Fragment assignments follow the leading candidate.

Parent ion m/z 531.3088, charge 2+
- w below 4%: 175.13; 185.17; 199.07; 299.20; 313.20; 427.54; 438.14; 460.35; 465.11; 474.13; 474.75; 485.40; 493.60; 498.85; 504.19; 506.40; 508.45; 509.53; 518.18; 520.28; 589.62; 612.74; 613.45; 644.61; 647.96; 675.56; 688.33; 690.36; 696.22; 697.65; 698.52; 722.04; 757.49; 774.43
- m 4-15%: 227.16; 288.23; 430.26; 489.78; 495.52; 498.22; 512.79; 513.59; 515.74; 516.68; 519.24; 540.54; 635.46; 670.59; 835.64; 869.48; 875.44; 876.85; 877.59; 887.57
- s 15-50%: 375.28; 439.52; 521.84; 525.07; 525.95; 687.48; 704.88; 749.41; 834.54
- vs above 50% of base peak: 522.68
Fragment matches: 175.13 -> y1 | 288.23 -> y2 | 375.28 -> y3 | 635.46 -> y5 | 749.41 -> y6 | 877.59 -> y7 | 439.52 -> y7^2+ | 185.17 -> b2 | 313.20 -> b3 | 687.48 -> b6 | 774.43 -> b7 | 887.57 -> b8 | 757.49 -> b7-NH3 | 869.48 -> b8-H2O | 522.68 -> parent-H2O^2+ | 688.33 -> b6 isotope
Shortlist:
- ALQNLFSIR | firm
Mods: none; Formula: C48H80N14O13; Calculated mass: 1060.6029 Da; Precursor mass error: +0.1 ppm; Matched intensity: 44%; Bond coverage: 6 of 8

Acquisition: Conditions of this sample: organism: Glycine max. Proteolysis was carried out with trypsin. MS instrument: LTQ Orbitrap. MS2 resolution: low (0.5 m/z tolerance).